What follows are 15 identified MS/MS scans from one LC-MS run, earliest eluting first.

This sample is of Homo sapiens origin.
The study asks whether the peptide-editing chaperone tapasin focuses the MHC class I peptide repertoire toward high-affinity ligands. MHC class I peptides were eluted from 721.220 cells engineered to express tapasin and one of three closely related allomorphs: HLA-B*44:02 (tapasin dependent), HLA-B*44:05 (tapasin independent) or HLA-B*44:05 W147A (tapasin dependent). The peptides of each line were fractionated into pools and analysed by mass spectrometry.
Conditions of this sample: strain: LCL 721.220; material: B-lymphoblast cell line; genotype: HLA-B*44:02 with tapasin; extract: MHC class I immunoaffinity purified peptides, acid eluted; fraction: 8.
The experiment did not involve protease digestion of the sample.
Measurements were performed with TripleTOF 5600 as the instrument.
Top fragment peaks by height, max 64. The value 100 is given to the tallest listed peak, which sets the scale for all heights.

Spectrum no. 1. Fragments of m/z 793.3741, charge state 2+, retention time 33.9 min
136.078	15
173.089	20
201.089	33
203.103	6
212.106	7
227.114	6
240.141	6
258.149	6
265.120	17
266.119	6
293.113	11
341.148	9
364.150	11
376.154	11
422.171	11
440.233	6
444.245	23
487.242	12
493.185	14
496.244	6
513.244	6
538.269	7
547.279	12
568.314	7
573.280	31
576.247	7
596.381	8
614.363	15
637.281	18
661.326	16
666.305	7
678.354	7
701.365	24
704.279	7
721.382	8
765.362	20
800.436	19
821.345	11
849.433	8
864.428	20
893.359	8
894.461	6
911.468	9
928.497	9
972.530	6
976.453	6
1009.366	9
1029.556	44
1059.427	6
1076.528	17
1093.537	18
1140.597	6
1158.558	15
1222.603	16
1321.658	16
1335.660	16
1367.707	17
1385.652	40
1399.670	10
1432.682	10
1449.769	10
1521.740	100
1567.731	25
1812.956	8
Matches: {"AEYETQVKEM(+15.99)RW": 0.99}
Chemical formula: C69H104N18O23S
Observed mass: 1584.734 Da
Fragment ions: {"136.078": "imm. Y", "173.089": "a2", "201.089": "b2", "364.150": "b3", "493.185": "b4", "538.269": "y8-H2O^2", "547.279": "y8^2", "573.280": "y4-CH4SO", "637.281": "y4", "704.279": "b6-H2O", "765.362": "y5", "800.436": "y6-CH4SO", "864.428": "y6", "928.497": "y7-CH4SO", "1076.528": "y8-NH3", "1093.537": "y8", "1222.603": "y9", "1321.658": "y10-CH4SO", "1385.652": "y10"}

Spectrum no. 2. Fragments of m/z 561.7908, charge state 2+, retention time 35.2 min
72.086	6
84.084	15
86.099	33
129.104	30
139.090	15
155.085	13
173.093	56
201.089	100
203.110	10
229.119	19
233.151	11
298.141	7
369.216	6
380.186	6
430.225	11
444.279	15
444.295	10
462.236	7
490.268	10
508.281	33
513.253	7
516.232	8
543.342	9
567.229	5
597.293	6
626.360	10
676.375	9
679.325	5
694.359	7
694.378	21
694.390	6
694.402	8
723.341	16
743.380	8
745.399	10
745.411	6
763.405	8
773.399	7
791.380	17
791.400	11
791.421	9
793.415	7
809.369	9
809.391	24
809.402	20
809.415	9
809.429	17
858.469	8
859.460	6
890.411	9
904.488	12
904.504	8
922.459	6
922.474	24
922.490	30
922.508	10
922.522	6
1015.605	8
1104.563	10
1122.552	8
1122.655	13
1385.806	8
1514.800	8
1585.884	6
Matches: {"AEIDSVKM(+15.99)TL": 0.99}
Chemical formula: C47H83N11O18S
Observed mass: 1121.567 Da
Fragment ions: {"86.099": "imm. L/I", "173.093": "a2", "201.089": "b2", "229.119": "int(ID)", "233.151": "y2", "380.186": "y3", "444.279": "y4-CH4SO", "462.236": "int(SVKM(+15.99))", "490.268": "y4-H2O", "508.281": "y4", "516.232": "b5", "597.293": "b6-H2O", "676.375": "y6-H2O", "694.378": "y6", "743.380": "b7", "745.411": "y7-CH4SO", "791.400": "y7-H2O", "809.402": "y7", "890.411": "b8", "904.488": "y8-H2O", "922.490": "y8"}

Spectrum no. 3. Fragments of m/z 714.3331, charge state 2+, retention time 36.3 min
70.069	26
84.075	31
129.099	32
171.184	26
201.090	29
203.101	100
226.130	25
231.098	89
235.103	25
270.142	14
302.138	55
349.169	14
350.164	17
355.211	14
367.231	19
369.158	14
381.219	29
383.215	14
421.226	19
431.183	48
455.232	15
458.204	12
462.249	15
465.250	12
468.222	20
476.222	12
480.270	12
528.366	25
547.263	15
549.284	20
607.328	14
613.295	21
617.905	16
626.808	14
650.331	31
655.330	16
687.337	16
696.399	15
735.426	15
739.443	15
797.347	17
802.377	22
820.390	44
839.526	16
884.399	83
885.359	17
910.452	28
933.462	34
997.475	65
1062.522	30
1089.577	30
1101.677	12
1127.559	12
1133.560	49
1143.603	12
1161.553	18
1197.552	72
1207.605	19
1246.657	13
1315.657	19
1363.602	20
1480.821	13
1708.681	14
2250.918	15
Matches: {"TEAEISM(+15.99)TSTRW": 0.99}
Chemical formula: C59H94N16O23S
Observed mass: 1426.652 Da
Fragment ions: {"203.101": "a2", "231.098": "b2", "302.138": "b3", "431.183": "b4", "462.249": "y3", "549.284": "y4", "613.295": "b6-H2O", "650.331": "y5", "797.347": "y6", "884.399": "y7", "997.475": "y8", "1062.522": "y9-CH4SO", "1133.560": "y10-CH4SO", "1197.552": "y10"}

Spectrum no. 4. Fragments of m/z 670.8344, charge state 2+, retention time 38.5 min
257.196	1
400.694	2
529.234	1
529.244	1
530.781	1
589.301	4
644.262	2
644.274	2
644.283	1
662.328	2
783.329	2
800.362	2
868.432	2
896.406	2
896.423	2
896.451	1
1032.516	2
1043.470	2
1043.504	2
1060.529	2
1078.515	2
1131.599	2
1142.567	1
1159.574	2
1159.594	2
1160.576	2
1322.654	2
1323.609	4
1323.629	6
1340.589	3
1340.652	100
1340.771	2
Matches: {"RENEDRIFVY": 0.90}
Chemical formula: C59H89N17O19
Observed mass: 1339.654 Da
Fragment ions: {"529.234": "b4", "644.262": "b5", "662.328": "parent-NH3^2", "783.329": "b6-NH3", "800.362": "b6", "896.423": "b7-NH3", "1032.516": "a8", "1043.504": "b8-NH3", "1060.529": "b8", "1142.567": "b9-NH3", "1159.594": "b9", "1340.652": "parent"}

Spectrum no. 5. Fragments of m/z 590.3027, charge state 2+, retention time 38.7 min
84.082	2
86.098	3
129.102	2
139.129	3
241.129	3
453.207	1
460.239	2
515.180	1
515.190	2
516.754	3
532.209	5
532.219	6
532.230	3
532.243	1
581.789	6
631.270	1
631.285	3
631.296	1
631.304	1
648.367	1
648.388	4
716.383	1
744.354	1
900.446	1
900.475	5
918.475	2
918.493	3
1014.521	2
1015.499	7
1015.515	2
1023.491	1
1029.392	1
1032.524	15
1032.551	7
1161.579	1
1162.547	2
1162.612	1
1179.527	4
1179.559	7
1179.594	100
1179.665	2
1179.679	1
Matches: {"REMDVIRNF": 0.90}
Chemical formula: C50H82N16O15S
Observed mass: 1178.591 Da
Fragment ions: {"86.098": "imm. L/I", "515.190": "b4-NH3", "532.219": "b4", "581.789": "parent-NH3^2", "631.285": "b5", "648.388": "y5", "900.475": "b7", "1014.521": "b8", "1023.491": "y8", "1179.594": "parent"}

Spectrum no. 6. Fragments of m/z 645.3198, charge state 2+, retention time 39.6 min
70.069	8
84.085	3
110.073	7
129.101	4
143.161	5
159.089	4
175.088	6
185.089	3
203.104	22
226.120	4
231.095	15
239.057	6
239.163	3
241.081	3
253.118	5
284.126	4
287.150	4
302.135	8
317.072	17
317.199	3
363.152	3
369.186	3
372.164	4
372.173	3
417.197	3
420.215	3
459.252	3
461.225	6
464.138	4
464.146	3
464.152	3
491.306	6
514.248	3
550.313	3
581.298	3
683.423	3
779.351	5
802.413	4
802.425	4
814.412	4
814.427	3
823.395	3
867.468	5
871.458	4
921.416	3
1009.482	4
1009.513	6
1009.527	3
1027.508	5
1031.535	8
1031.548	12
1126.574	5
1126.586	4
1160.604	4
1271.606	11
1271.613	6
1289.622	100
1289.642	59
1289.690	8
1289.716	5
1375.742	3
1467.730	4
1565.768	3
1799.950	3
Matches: {"TEAWNKVAHSF": 0.90}
Chemical formula: C59H84N16O17
Observed mass: 1288.625 Da
Fragment ions: {"110.073": "imm. H", "159.089": "imm. W", "203.104": "a2", "231.095": "b2", "253.118": "y2", "284.126": "b3-H2O", "302.135": "b3", "372.164": "y3-H2O", "802.425": "y7", "1289.622": "parent"}

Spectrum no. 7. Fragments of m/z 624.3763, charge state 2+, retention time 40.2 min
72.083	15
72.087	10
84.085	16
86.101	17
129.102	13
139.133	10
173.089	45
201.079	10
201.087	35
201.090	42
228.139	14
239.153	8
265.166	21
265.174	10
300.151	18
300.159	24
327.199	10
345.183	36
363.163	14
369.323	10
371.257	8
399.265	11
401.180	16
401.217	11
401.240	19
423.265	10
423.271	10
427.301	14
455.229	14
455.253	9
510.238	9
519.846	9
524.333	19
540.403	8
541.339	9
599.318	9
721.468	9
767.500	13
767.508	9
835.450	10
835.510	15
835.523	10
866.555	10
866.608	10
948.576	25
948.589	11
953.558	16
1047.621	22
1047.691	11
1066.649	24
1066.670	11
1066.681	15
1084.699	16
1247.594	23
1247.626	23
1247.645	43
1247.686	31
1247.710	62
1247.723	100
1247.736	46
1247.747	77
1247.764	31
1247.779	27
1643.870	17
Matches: {"AEVLNIGKKLY": 0.99}
Chemical formula: C58H98N14O16
Observed mass: 1246.738 Da
Fragment ions: {"72.083": "imm. V", "173.089": "a2", "201.087": "b2", "300.159": "b3", "423.265": "y3", "524.333": "y9^2", "721.468": "y6", "835.510": "y7", "948.589": "y8", "1066.670": "b10", "1247.747": "parent"}

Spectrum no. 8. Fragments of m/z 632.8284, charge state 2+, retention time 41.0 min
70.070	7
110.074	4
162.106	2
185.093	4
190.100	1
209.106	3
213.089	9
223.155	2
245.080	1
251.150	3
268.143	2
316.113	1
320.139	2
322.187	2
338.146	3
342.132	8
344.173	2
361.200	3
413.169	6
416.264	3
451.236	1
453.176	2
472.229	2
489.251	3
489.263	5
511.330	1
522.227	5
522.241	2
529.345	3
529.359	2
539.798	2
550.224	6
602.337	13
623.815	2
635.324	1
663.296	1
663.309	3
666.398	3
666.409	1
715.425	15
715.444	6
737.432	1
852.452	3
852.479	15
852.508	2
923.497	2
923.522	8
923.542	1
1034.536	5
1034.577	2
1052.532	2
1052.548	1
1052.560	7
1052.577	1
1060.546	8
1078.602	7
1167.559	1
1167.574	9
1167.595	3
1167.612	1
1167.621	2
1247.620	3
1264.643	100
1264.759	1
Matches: {"PDEAHLIQRW": 0.99}
Chemical formula: C57H85N17O16
Observed mass: 1263.642 Da
Fragment ions: {"110.074": "imm. H", "185.093": "a2", "213.089": "b2", "316.113": "int(DEA)", "322.187": "int(AHL)", "338.146": "int(EAH)", "342.132": "b3", "344.173": "y2-NH3", "361.200": "y2", "413.169": "b4", "453.176": "int(DEAH)", "472.229": "y3-NH3", "489.251": "y3", "522.227": "a5", "550.224": "b5", "602.337": "y4", "623.815": "parent-H2O^2", "663.309": "b6", "715.425": "y5", "852.479": "y6", "923.522": "y7", "1034.536": "y8-H2O", "1052.560": "y8", "1060.546": "b9", "1167.595": "y9", "1264.643": "parent"}

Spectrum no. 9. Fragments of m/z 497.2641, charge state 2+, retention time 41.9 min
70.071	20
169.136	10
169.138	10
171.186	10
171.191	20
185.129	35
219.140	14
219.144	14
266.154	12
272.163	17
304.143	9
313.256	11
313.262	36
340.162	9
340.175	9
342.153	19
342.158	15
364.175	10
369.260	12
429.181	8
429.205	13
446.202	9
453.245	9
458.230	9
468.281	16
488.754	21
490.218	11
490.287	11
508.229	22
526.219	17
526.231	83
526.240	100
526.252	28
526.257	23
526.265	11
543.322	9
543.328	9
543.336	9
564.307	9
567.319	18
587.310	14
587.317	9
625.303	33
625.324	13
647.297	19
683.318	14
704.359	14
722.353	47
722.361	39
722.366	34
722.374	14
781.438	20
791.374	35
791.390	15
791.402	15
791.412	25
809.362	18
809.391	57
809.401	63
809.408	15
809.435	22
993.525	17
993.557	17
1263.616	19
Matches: {"ALSPVPSHW": 0.99}
Chemical formula: C47H68N12O12
Observed mass: 992.514 Da
Fragment ions: {"185.129": "b2", "272.163": "b3", "342.158": "y2", "429.181": "y3", "468.281": "b5", "488.754": "parent-NH3^2", "508.229": "y4-H2O", "526.240": "y4", "625.303": "y5", "704.359": "y6-H2O", "722.361": "y6", "791.390": "y7-H2O", "809.391": "y7"}

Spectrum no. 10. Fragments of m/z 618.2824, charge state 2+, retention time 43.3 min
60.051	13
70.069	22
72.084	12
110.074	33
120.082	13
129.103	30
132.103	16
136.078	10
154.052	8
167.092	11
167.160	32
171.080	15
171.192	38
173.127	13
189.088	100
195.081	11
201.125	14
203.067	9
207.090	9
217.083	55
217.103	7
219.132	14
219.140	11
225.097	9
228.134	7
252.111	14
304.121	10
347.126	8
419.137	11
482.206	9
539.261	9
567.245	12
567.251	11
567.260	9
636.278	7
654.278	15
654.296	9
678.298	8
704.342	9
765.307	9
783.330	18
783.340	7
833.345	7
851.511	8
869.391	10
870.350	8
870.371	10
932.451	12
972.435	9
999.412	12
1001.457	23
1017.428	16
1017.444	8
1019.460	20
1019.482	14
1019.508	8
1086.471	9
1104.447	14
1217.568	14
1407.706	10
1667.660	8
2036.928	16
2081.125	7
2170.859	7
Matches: {"SESDLNHSFSL": 0.99}
Chemical formula: C52H78N14O21
Observed mass: 1234.550 Da
Fragment ions: {"110.074": "imm. H", "120.082": "imm. F", "132.103": "y1", "189.088": "a2", "201.125": "y2-H2O", "203.067": "int(SD)", "207.090": "int(HS-H2O)", "217.083": "b2", "219.132": "y2", "225.097": "int(HS)", "228.134": "int(LN)", "252.111": "int(NH)", "419.137": "b4", "704.342": "y6", "765.307": "b7-H2O", "783.330": "b7", "870.350": "b8", "932.451": "y8", "999.412": "b9-H2O", "1001.457": "y9-H2O", "1017.428": "b9", "1019.482": "y9", "1104.447": "b10"}

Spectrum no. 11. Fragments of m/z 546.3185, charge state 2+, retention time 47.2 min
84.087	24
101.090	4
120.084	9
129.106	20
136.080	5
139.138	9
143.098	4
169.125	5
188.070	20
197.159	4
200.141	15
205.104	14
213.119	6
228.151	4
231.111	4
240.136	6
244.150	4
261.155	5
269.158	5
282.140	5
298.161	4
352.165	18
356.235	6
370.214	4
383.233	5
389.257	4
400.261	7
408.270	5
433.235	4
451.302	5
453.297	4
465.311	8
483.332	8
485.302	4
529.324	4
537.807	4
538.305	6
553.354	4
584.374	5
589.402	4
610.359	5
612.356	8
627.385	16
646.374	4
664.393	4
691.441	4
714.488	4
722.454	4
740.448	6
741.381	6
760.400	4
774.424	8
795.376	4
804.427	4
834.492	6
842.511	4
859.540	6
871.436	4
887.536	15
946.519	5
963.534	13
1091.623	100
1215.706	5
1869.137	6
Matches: {"KEGIAKIFW": 0.99}
Chemical formula: C54H82N12O12
Observed mass: 1090.622 Da
Fragment ions: {"240.136": "b2-H2O", "352.165": "y2", "537.807": "parent-NH3^2", "610.359": "b6-NH3", "627.385": "b6", "664.393": "y5", "722.454": "b7-H2O", "834.492": "y7", "859.540": "a8", "887.536": "b8", "946.519": "y8-NH3", "963.534": "y8", "1091.623": "parent"}

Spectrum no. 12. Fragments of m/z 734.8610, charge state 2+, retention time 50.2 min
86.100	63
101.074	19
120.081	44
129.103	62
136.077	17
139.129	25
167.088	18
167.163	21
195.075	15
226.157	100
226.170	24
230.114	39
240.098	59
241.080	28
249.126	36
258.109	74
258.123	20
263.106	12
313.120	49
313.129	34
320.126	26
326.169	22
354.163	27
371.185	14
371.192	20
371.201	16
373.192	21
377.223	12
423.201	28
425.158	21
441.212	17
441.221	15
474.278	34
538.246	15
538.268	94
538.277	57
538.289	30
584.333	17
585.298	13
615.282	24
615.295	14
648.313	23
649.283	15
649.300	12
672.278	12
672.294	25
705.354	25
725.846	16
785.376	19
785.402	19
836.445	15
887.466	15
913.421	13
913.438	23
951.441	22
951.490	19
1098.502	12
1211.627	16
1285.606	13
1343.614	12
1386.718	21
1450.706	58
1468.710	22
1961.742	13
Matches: {"QEIFDGIQPKM(+15.99)F": 0.99}
Chemical formula: C67H101N15O20S
Observed mass: 1467.707 Da
Fragment ions: {"120.081": "imm. F", "230.114": "a2", "240.098": "b2-H2O", "241.080": "b2-NH3", "249.126": "y2-CH4SO", "258.109": "b2", "313.120": "y2", "320.126": "int(FDG)", "354.163": "b3-NH3", "371.192": "b3", "373.192": "int(PKM(+15.99))", "441.221": "y3", "538.268": "y4", "615.282": "b5-H2O", "649.300": "y5-NH3", "672.294": "b6-H2O", "725.846": "parent-H2O^2", "785.376": "b7-H2O", "836.445": "y7", "887.466": "y8-CH4SO", "913.438": "b8-H2O", "1211.627": "y10", "1285.606": "b11-H2O", "1468.710": "parent"}

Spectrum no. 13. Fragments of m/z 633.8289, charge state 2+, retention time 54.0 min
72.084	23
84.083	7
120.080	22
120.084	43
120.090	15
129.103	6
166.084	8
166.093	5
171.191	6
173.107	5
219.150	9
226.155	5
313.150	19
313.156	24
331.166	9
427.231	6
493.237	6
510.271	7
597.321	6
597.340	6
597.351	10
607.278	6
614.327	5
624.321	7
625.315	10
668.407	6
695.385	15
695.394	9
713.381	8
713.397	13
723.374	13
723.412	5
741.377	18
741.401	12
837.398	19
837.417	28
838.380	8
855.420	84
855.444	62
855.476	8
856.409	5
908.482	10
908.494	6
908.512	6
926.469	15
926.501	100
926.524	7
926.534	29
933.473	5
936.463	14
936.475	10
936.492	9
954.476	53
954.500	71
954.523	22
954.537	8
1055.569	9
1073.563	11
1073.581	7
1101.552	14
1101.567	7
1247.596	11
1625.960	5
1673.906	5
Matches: {"EELRNVNVFF": 0.90}
Chemical formula: C58H87N15O17
Observed mass: 1265.643 Da
Fragment ions: {"120.080": "imm. F", "166.084": "y1", "313.150": "b5-NH3^2", "313.156": "y2", "510.271": "b4-H2O", "624.321": "b5-H2O", "625.315": "parent-NH3^2", "723.374": "b6-H2O", "741.377": "b6", "837.417": "b7-H2O", "855.420": "b7", "926.501": "a8", "936.492": "b8-H2O", "954.500": "b8", "1073.563": "a9", "1101.567": "b9"}

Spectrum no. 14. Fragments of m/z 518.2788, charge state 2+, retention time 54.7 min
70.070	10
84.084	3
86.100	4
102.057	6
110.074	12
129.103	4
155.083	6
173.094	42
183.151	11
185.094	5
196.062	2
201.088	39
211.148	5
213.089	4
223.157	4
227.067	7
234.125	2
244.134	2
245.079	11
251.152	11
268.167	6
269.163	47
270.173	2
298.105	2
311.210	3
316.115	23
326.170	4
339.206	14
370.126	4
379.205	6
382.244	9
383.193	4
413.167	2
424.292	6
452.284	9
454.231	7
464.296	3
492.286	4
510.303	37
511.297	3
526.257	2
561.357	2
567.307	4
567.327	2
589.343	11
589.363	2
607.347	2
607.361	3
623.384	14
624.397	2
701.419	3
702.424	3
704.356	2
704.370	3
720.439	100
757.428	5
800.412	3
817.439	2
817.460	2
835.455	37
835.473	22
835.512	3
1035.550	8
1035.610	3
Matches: {"AEDPLGAIHL": 0.99}
Chemical formula: C46H74N12O15
Observed mass: 1034.543 Da
Fragment ions: {"110.074": "imm. H", "173.094": "a2", "185.094": "int(DP-CO)", "201.088": "b2", "213.089": "int(DP)", "227.067": "int(ED-H2O)", "245.079": "int(ED)", "251.152": "y2-H2O", "268.167": "int(PLG)", "269.163": "y2", "298.105": "b3-H2O", "316.115": "b3", "326.170": "int(DPL)", "339.206": "int(PLGA)", "382.244": "y3", "383.193": "int(DPLG)", "413.167": "b4", "452.284": "int(PLGAI)", "510.303": "y5", "526.257": "b5", "589.343": "int(PLGAIH)", "623.384": "y6", "720.439": "y7", "817.460": "y8-H2O", "835.473": "y8", "1035.550": "parent"}

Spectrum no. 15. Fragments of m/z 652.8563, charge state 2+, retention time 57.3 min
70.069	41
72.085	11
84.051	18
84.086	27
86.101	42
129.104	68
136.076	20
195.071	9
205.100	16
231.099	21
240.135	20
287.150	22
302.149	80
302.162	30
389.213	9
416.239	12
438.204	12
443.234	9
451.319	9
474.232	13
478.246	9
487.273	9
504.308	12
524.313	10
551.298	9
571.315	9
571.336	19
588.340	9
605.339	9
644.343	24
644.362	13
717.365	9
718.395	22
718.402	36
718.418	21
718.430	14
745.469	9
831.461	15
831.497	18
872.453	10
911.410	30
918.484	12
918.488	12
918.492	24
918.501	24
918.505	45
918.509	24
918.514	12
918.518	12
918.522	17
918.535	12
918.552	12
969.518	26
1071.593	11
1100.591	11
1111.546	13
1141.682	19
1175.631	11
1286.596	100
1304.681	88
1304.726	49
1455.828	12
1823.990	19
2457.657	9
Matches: {"EEKSIFRIPW": 0.99}
Chemical formula: C62H93N15O16
Observed mass: 1303.698 Da
Fragment ions: {"205.100": "y1", "231.099": "a2", "302.149": "y2", "571.336": "y4", "588.340": "y9^2", "644.343": "parent-NH3^2", "718.402": "y5", "831.497": "y6", "872.453": "b7-H2O", "918.518": "y7", "1100.591": "b9"}